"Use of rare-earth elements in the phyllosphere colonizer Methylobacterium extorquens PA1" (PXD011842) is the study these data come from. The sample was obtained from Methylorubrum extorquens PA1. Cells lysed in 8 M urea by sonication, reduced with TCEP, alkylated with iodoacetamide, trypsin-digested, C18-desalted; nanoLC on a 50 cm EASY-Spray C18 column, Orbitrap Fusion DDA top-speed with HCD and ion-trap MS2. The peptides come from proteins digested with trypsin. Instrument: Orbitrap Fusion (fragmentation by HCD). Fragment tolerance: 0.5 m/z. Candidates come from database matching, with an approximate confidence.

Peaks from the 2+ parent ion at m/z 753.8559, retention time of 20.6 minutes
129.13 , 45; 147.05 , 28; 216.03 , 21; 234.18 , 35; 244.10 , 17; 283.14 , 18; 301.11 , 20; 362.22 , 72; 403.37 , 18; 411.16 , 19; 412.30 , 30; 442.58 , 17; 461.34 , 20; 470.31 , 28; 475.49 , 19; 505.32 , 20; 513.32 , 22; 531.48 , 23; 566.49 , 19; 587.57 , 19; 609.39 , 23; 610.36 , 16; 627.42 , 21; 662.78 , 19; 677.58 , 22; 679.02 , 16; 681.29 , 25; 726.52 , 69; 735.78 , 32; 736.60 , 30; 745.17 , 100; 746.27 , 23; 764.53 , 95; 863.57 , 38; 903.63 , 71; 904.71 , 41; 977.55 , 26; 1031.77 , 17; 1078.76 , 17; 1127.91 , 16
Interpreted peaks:
* 147.05 = y1+
* 234.18 = y2+
* 362.22 = y3+
* 461.34 = y4+
* 677.58 = y6+
* 764.53 = y7+
* 863.57 = y8+
* 977.55 = y9+
* 1078.76 = y10+
* 244.10 = b2+
* 301.11 = b3+
* 129.13 = y1-H2O+
* 283.14 = b3-H2O+
* 411.16 = b4-H2O+
* 412.30 = b4-NH3+
* 513.32 = b5-NH3+
* 627.42 = b6-NH3+
* 216.03 = a2+ or y2-H2O+
* 745.17 = precursor-H2O++
Best match: QDGQTNVSSEVKSQ
P(correct): 99%
PTMs: none; Elemental formula: C59H99N19O27; Backbone bonds with an ion: 11 of 13; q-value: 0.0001; Neutral mass: 1505.697 Da; Order not shown by the fragments: Q1-D2, S9-E10